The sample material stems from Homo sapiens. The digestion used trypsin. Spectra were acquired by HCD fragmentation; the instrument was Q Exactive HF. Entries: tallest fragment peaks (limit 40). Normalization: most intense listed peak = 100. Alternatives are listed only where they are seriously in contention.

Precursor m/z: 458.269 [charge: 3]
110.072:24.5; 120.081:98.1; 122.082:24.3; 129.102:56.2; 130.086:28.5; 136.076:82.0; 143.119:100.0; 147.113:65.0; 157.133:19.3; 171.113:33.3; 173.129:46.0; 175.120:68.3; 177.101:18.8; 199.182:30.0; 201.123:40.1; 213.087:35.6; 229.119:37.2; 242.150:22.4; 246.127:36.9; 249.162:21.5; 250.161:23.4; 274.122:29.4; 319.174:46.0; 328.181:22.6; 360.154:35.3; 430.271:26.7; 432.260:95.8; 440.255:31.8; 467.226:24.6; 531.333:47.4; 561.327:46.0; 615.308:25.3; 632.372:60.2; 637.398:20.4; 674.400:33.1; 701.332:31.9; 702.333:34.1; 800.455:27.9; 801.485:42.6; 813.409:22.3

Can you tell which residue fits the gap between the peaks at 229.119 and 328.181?
The spacing comes out at 99.062. That corresponds to valine (V), residue mass 99.068.

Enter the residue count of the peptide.
The peptide has 14 residues.

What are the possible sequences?
1. LDVVAGSVTVLSGR, probability 99%

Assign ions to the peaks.
y1: 175.120
a2: 201.123
b2: 229.119
y3: 319.174
b3: 328.181
y4: 432.260
y5: 531.333
y6: 632.372
y8-H2O: 800.455

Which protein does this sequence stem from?
EMILIN-1 (EMILIN1, Q9Y6C2), residues 369 to 382.

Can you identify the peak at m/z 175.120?
The ion y1 gives the peak at m/z 175.120; it corresponds to the last residue (R), charge 1+.